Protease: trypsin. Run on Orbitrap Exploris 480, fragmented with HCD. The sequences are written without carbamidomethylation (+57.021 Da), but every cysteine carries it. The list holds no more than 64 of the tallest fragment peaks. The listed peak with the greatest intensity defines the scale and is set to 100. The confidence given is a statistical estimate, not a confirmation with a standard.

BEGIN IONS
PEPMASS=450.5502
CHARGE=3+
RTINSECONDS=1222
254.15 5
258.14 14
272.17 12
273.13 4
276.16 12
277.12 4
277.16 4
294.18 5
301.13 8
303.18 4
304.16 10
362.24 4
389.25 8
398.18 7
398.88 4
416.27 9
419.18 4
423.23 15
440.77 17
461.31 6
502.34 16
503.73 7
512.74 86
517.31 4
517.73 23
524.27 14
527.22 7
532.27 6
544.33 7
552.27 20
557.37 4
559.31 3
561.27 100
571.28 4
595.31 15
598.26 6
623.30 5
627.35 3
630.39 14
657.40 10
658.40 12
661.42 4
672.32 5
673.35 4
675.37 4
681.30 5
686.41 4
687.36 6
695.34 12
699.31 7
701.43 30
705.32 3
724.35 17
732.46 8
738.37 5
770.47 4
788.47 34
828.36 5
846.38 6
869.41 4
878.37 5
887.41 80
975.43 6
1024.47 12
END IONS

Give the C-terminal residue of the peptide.
Lysine, i.e. K.

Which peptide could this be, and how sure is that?
* DLPHYEATFEK | 99%

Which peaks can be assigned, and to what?
- 561.27: y9(2+)
- 512.74: y8(2+)
- 887.41: y7
- 552.27: y9-H2O(2+)
- 724.35: y6
- 595.31: y5
- 423.23: y3
- 524.27: y4
- 258.14: y2-H2O
- 276.16: y2
- 1024.47: y8
- 301.13: int. HY
- 699.31: int. PHYEAT
- 398.18: int. PHY
- 503.73: y8-H2O(2+)
- 598.26: int. PHYEA
- 277.12: int. FE
- 869.41: y7-H2O
- 273.13: int. HY-CO
Another precursor seems to contribute: LSAQLLTR (2+, m/z 451.28): y3 389.25, y4 502.34, y5 630.39, y6 701.43, y7 788.47